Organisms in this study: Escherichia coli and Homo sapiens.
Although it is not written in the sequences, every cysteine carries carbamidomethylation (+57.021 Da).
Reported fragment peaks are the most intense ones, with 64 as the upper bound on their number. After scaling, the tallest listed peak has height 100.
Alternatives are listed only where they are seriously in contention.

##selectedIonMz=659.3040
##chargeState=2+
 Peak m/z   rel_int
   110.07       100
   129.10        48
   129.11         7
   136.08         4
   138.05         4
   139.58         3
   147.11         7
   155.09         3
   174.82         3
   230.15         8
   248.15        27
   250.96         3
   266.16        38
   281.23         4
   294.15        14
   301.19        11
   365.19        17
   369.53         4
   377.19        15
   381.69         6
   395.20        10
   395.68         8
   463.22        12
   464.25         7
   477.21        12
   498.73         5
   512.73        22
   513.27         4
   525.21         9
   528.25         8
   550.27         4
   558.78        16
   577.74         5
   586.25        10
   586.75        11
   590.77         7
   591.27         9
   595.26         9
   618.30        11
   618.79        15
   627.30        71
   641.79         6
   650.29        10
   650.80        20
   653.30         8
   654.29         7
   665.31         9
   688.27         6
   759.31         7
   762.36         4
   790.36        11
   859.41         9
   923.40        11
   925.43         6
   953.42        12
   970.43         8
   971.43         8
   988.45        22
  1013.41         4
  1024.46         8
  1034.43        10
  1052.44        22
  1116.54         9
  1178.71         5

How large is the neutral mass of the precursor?
Neutral mass: 1316.593 Da; formula: (m/z − 1.00728) × 2.

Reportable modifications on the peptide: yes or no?
Yes, oxidation on M10.

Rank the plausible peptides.
HKESGNHYAM[Oxidation]K
Assignment confidence: 0.99
Next best: none

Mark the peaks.
110.07  Imm-H
129.10  y1-H2O
136.08  Imm-Y
147.11  y1
230.15  y2-CH4SO
248.15  b2-H2O
266.16  b2
294.15  y2
301.19  y3-CH4SO
365.19  y3
377.19  b3-H2O
395.20  b3
395.68  b7^2
464.25  y4-CH4SO
477.21  b8^2
512.73  b9^2
528.25  y4
558.78  y10-CH4SO^2
577.74  b10-NH3^2
586.25  b10^2
586.75  b10^2+i
590.77  y10^2
591.27  y10^2+i
627.30  parent-CH4SO^2
650.29  parent-H2O^2
650.80  parent-NH3^2
653.30  b6
665.31  y5
762.36  a7
790.36  b7
859.41  y8-CH4SO
923.40  y8
925.43  a8
953.42  b8
988.45  y9-CH4SO
1024.46  b9
1034.43  y9-H2O
1052.44  y9
1116.54  y10-CH4SO

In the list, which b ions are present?
b2, b3, b6, b7, b8, b9 and b10.

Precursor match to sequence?
Theoretical m/z = 659.3039, thus error = +0.2 ppm.